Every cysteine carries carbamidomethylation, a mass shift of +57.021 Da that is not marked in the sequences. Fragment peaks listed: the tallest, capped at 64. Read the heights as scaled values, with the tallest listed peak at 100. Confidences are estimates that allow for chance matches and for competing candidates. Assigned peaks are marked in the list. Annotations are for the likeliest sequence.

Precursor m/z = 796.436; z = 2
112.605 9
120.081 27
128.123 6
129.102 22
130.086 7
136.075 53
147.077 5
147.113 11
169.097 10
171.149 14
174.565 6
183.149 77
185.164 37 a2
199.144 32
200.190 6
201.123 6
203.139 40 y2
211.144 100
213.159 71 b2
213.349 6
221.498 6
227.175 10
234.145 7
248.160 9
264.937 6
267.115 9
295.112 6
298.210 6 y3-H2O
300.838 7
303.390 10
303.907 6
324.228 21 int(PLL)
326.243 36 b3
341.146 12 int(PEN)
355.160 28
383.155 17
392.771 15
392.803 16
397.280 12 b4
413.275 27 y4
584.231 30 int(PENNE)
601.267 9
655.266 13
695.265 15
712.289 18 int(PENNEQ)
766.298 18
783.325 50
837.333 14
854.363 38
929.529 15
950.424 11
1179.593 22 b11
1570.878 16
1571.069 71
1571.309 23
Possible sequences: {"IVIAPENNEQAPLLA": 0.90}
Mods: none
Chemical formula: C71H118N18O23
Intensity explained: 28%
Neutral mass: 1590.857 Da
Residues whose order the peaks leave open: I1-V2, P5-A11, P12-L13, L14-A15

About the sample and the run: The sample was obtained from Schistosoma mansoni. Sample details: material: esophageal fragment of adult worm; time: adult, 45 days after mouse infection. Cleaved with trypsin. Source instrument: Q Exactive HF.